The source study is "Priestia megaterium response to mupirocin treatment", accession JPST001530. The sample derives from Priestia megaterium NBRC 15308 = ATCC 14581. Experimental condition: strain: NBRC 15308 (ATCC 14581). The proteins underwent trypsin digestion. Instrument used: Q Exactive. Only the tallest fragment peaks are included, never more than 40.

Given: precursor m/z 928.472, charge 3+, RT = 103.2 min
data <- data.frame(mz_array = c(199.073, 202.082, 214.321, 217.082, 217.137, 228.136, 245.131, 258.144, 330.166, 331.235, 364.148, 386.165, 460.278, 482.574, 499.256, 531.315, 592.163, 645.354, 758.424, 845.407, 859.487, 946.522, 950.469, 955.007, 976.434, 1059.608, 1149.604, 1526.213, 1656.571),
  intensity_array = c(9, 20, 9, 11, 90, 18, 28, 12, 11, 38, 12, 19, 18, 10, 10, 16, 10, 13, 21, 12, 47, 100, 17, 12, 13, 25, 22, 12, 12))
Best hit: MIFTDLDGTLLNSSSEISTINAEAIK, 90%
Modifications: none | Calculated monoisotopic mass: 2782.3946 Da | Matched intensity: 76% | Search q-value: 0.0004 | Protein match: Cof-type HAD-IIB family hydrolase (BG04_397, A0A0B6A6U3) | Position in protein: 3-28 | Observed mass: 2782.394 Da
Annotation: 199.073 is int TD-H2O, 202.082 is int NS, 217.082 is int TD, 217.137 is a2, 228.136 is int LN, 245.131 is b2, 330.166 is int TDL, 331.235 is y3, 364.148 is int FTD, 386.165 is int NAEA, 460.278 is y4, 531.315 is y5, 645.354 is y6, 859.487 is y8, 946.522 is y9, 976.434 is b9-H2O, 1059.608 is y10